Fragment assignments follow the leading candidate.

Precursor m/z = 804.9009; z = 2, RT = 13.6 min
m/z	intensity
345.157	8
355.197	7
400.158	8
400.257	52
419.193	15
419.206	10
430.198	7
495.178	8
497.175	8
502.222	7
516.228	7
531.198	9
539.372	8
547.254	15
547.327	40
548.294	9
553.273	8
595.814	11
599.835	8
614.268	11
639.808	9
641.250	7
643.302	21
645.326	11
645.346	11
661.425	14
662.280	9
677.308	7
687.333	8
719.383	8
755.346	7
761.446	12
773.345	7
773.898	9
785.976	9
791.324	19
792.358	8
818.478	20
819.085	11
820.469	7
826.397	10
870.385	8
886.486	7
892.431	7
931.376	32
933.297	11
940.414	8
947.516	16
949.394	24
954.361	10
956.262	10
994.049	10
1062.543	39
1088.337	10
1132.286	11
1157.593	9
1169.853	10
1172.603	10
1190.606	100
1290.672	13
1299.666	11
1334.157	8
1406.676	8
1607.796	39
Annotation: {"400.26": "y4", "419.19": "b4", "547.25": "b5", "547.33": "y5", "595.81": "y11^2+", "645.35": "y12^2+", "662.28": "b6", "761.45": "y7", "791.32": "b7", "818.48": "y8", "931.38": "b9-18", "947.52": "y9", "949.39": "b9", "1062.54": "y10", "1172.60": "y11-18", "1190.61": "y11"}
First choice: DGFVQDEGTIFPVGK
Reliability: confident, 99%
Molecular formula: C73H109N17O24
Monoisotopic mass: 1607.7831 Da
Error: +2.6 ppm
Intensity explained: 48%
Neutral mass: 1607.787 Da
Residues whose order the peaks leave open: D1-F3, P12-K15

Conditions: The protease used was trypsin.